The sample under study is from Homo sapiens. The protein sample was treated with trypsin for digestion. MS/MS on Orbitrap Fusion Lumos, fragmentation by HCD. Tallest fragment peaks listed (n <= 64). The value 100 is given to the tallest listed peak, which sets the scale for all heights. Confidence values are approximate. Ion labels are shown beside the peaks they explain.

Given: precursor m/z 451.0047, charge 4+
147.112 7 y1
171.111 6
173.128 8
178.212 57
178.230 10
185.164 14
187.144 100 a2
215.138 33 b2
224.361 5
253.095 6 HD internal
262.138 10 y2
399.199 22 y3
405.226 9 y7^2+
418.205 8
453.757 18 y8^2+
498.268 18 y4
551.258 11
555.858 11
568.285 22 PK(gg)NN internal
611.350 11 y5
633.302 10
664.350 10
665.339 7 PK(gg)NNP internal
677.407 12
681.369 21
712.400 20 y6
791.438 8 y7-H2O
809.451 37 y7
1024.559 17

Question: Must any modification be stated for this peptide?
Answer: Yes: a diglycine remnant of ubiquitin on K5.

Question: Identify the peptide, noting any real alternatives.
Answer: {"TILPK(gg)NNPPTIVHDK": "confident"}

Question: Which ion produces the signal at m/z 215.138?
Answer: The peak at m/z 215.138 comes from b2, that is, the first 2 residues (TI), charge 1+.

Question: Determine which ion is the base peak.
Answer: m/z 187.144 corresponds to a2, i.e. the first 2 residues (TI), charge 1+, minus CO.